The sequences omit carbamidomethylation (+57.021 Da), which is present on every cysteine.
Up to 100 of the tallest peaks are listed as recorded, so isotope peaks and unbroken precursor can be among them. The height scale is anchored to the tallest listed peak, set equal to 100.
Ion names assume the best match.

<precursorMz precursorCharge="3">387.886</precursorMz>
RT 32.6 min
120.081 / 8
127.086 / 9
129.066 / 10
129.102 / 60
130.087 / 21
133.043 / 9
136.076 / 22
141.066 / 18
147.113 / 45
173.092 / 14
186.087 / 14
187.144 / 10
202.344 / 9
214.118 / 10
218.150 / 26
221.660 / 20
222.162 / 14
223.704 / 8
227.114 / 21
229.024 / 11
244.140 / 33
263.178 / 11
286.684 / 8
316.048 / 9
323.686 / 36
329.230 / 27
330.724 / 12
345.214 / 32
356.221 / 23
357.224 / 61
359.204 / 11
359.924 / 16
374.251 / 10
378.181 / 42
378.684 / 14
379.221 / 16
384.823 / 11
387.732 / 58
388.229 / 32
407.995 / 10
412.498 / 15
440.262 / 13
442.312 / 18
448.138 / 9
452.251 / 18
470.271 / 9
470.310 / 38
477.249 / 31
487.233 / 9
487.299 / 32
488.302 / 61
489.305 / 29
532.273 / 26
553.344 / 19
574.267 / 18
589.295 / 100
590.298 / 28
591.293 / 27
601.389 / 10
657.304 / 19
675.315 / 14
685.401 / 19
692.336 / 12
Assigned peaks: 147.11: y(1) +K | 218.15: y(2) +A | 378.18: y(3) +C | 477.25: y(4) +V | 591.29: y(5) +N | 692.34: y(6) +T | 244.14: b(2) +SR | 357.22: b(3) +I | 470.31: b(4) +I | 685.40: b(6) +TN | 129.10: y(1)-18 | 130.09: y(1)-17 | 574.27: y(5)-17 | 675.32: y(6)-17 | 227.11: b(2)-17 | 553.34: b(5)-18 | 329.23: a(3) | 442.31: a(4) | 133.04: imm. C(cam)
Candidate: SRIITNVCAK
Confidence in the match: very strong
Lower-ranked matches: n/a
PTMs: only the fixed ones | Calculated monoisotopic mass: 1160.6336 Da | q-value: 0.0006 | Organism: Trichoplusia ni | Order taken from the database: S1-R2

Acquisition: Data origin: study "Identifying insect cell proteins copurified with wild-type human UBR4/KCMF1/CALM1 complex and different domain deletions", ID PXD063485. Source species: Trichoplusia ni. Recorded for this sample: strain: High Five cells; material: purified recombinant human UBR4/KCMF1/CALM1 complex with copurified insect proteins; extract: HisTrap affinity and size-exclusion purification. The protease here was trypsin. Which instrument and fragmentation? Orbitrap Exploris 480 and HCD.